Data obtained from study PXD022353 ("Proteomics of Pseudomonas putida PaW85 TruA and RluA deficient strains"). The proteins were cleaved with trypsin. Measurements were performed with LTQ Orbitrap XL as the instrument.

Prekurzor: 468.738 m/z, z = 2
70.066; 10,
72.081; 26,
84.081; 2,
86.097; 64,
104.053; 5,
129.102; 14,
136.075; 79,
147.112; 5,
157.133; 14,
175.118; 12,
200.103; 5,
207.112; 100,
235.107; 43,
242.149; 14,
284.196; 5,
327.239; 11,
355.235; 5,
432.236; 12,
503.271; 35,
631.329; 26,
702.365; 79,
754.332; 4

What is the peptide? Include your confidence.
AYAQAWAR
Reliability: secure, 99%

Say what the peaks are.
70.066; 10 [?],
72.081; 26 [?],
84.081; 2 [?],
86.097; 64 [?],
104.053; 5 [?],
129.102; 14 [?],
136.075; 79 [imm Y],
147.112; 5 [?],
157.133; 14 [?],
175.118; 12 [y1],
200.103; 5 [int(AQ)],
207.112; 100 [a2],
235.107; 43 [b2],
242.149; 14 [?],
284.196; 5 [?],
327.239; 11 [?],
355.235; 5 [?],
432.236; 12 [y3],
503.271; 35 [y4],
631.329; 26 [y5],
702.365; 79 [y6],
754.332; 4 [?]

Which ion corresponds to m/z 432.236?
Peak m/z 432.236 -> y3: the last 3 residues (WAR), charge 1+.

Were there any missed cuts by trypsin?
There are none.